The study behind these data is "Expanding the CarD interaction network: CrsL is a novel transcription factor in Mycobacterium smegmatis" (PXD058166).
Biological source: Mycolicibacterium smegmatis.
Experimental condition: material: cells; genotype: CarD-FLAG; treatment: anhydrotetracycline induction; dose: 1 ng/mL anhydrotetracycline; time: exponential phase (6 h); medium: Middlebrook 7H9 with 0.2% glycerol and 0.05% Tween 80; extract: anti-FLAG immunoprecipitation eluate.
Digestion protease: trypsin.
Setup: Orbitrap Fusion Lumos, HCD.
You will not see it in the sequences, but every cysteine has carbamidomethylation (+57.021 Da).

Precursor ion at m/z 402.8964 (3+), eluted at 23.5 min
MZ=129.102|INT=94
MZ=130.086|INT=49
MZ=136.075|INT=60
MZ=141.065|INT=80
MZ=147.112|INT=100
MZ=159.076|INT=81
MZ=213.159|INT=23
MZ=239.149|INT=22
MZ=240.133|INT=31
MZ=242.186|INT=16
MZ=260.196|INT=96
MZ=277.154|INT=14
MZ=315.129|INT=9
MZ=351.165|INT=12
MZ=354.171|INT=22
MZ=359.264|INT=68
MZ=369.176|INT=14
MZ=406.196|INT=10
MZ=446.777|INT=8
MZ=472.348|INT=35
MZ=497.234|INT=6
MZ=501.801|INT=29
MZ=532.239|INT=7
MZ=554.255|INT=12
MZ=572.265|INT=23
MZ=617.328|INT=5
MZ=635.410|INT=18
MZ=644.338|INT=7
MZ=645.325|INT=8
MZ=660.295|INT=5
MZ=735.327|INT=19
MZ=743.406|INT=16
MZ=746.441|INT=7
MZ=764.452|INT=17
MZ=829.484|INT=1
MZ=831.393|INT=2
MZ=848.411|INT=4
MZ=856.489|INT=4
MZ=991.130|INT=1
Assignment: GEQKEYLVLK (confidence 99%)
Modified residues: none; Chemical formula: C55H91N13O17; Protein's organism: Mycolicibacterium smegmatis
Explained peaks: 147.112 -> y1; 260.196 -> y2; 359.264 -> y3; 472.348 -> y4; 635.410 -> y5; 764.452 -> y6; 446.777 -> y7^2+; 315.129 -> b3; 572.265 -> b5; 735.327 -> b6; 848.411 -> b7; 129.102 -> y1-H2O; 130.086 -> y1-NH3; 242.186 -> y2-H2O; 746.441 -> y6-H2O; 501.801 -> y8-H2O^2+; 554.255 -> b5-H2O; 831.393 -> b7-NH3; 159.076 -> a2; 213.159 -> int(LV); 277.154 -> int(YL); 406.196 -> int(EYL); 136.075 -> imm. Y